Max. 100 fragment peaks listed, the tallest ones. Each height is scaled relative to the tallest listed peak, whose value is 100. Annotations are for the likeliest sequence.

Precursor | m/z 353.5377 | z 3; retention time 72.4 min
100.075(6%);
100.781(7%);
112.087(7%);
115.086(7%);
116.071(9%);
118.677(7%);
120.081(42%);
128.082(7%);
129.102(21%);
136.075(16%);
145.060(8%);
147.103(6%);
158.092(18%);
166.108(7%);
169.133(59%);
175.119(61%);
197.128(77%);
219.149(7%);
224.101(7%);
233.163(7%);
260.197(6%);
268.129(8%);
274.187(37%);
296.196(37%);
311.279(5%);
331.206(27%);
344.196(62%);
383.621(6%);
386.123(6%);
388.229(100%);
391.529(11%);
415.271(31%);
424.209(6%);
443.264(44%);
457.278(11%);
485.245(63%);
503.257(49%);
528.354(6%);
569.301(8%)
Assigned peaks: 175.119 (y1 +R), 274.187 (y2 +V), 331.206 (y3 +G), 166.108 (y3²⁺), 388.229 (y4 +G), 503.257 (y5 +D), 197.128 (b2 +VP), 296.196 (b3 +V), 443.264 (b4 +F), 158.092 (y1-NH3), 485.245 (y5-H2O), 169.133 (a2), 415.271 (a4), 344.196 (int PVF), 457.278 (int PVFL), 112.087 (imm(R-NH3)), 120.081 (imm(F))
Top candidate: VPVFLDGGVR
ID confidence: high
Mods: none | Elemental formula: C49H79N13O13 | Calculated mass: 1057.5920 Da | Matched intensity: 81% | Measured neutral mass: 1057.591 Da

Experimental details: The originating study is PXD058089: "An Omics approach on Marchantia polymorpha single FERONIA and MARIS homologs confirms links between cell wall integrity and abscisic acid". The sample material stems from Marchantia polymorpha. Experimental condition: run type: fraction series; material: thallus with rhizoids; pooled conditions: Tak-1, Tak-2, Mpfer-1, Mpmri-1; extract: strong cation exchange fractionation; fraction: SCX fraction 8. The protease used was trypsin. Run on Q Exactive Plus, fragmented with HCD.